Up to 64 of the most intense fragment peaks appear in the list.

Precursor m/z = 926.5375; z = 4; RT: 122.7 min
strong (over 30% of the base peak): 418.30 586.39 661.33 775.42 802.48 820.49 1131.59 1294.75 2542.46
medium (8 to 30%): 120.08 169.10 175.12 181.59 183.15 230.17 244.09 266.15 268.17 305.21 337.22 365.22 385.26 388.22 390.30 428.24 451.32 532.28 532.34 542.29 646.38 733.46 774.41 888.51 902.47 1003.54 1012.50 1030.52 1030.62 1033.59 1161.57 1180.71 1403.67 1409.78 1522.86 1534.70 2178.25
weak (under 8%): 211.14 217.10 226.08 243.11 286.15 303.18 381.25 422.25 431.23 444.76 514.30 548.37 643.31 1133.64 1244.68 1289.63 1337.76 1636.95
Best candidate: (+304.21)-LPAFSPLMPPAVISQTLLLDNPHK(+304.21)EPIR
ID confidence: confident
Modified residues: a TMTpro tag on the N-terminus and a TMTpro tag on K24; Elemental formula: C159[13C]14H282N38[15N]4O44S; Theoretical neutral mass: 3702.1192 Da; Bond coverage: 14 of 27; Protein: ADP-ribosylation factor-binding protein GGA2 (Gga2, Q6P5E6); Organism: Mus musculus; Precursor neutral mass: 3702.121 Da; Order not fixed by the main ion series: P2-A3, P6-L7, P9-V12, I13-L18, P22-K24, P26-I27
Fragment matches:
- 175.12: y1
- 385.26: y3
- 514.30: y4
- 1180.71: y7
- 1294.75: y8
- 1409.78: y9
- 1522.86: y10
- 2178.25: y16
- 2542.46: y20
- 418.30: b1
- 586.39: b3
- 733.46: b4
- 820.49: b5
- 1030.62: b7
- 802.48: b5-H2O
- 1337.76: b10-H2O
- 390.30: a1
- 169.10: internal PA
- 183.15: internal PL-CO
- 211.14: internal PL
- 266.15: internal PPA
- 268.17: internal PAV
- 365.22: internal PPAV
- 381.25: internal PAVI
- 120.08: Imm-F
- 305.21: whole tag
Likely interfering peptide: (+304.21)-INNEIDQLMNQMQQIETQQR [z=3] - y2 303.18, y3 431.23, y4 532.28, b2 532.34, b3 646.38, y5 661.33, y6 774.41, b4 775.42, b5 888.51, y7 902.47, b6 1003.54, y8 1030.52, b7 1131.59, y9 1161.57, b8 1244.68, y10 1289.63, y11 1403.67, y12 1534.70

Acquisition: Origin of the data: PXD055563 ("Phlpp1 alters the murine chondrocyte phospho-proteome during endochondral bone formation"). This one is from Mus musculus. Conditions of this sample: material: chondrocytes; extract: total protein (unenriched); fraction: 03. Digestion was done with trypsin. MS used: Orbitrap Fusion Lumos.